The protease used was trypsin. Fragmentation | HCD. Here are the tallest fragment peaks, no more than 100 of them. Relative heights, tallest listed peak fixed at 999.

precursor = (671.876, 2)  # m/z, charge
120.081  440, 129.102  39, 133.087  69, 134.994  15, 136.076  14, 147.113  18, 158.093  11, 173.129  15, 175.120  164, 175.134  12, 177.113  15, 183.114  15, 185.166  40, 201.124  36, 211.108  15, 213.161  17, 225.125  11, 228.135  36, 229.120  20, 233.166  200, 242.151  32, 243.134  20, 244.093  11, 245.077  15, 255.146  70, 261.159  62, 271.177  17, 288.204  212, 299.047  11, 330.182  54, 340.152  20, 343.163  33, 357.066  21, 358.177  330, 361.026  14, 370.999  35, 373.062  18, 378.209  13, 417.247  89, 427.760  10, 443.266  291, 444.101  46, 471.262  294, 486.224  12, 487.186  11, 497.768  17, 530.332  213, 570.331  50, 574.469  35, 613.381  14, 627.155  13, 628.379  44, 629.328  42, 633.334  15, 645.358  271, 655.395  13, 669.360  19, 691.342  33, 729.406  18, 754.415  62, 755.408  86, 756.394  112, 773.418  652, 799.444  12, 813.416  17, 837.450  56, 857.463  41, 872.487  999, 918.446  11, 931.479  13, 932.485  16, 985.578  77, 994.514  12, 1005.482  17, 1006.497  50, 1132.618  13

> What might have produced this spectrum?
[Gln->pyro-Glu]-QVFIVQDLEIR
Chance of being right: 99%

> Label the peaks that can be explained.
y1: 175.120
y2: 288.204
y3: 417.247
y4: 530.332
y5: 645.358
y6: 773.418
y7: 872.487
y8: 985.578
b2: 211.108
b3: 358.177
b4: 471.262
b5: 570.331
b7: 813.416
y1-NH3: 158.093
y2-NH3: 271.177
y6-H2O: 755.408
y6-NH3: 756.394
y6-H2O^2: 378.209
a2: 183.114
a3: 330.182
a4: 443.266
IV-CO internal: 185.166
DL-CO internal: 201.124
IV internal: 213.161
LE-H2O internal: 225.125
VQ internal: 228.135
DL internal: 229.120
FI-CO internal: 233.166
LE internal: 243.134
QD internal: 244.093
FI internal: 261.159
VQD internal: 343.163
QDLE internal: 486.224
imm(F): 120.081

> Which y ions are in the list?
y1, y2, y3, y4, y5, y6, y7 and y8.

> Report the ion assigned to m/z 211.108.
m/z 211.108 is b2: the first 2 residues (QV), charge 1+.

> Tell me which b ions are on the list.
b2, b3, b4, b5 and b7.

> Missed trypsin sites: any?
The peptide contains none.